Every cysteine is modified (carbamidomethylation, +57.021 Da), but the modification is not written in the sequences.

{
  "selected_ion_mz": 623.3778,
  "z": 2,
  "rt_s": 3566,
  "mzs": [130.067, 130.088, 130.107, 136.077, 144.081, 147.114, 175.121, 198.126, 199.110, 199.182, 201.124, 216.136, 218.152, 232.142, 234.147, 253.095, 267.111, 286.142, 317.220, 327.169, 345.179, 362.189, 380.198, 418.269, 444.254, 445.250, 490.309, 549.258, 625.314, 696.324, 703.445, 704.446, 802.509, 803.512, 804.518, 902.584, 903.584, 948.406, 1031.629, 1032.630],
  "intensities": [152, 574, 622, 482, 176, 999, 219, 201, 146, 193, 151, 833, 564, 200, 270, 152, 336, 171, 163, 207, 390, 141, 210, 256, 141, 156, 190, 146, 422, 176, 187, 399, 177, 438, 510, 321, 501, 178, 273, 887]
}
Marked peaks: 147.114 -> y(1) +K | 317.220 -> y(3) +GI | 418.269 -> y(4) +T | 703.445 -> y(7) +TLA | 802.509 -> y(8) +V | 216.136 -> b(2) +SK | 345.179 -> b(3) +E | 130.088 -> y(1)-NH3 | 198.126 -> b(2)-H2O | 199.110 -> b(2)-NH3 | 327.169 -> b(3)-H2O
Candidate: SKEVVTLATGIK
Confidence: very strong
Modified residues: none
Theoretical neutral mass: 1244.7340 Da
Explained intensity: 32%
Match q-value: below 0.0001
Residues the ladder does not order: S1-K2, T6-A8, G10-I11

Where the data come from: The sample was obtained from Bombyx mori. Conditions of this sample: material: whole animal; time: egg, freshly laid (white); stage: egg. Peptides were generated by digestion with trypsin. For these measurements the instrument was Orbitrap Exploris 480 and fragmentation was done by HCD.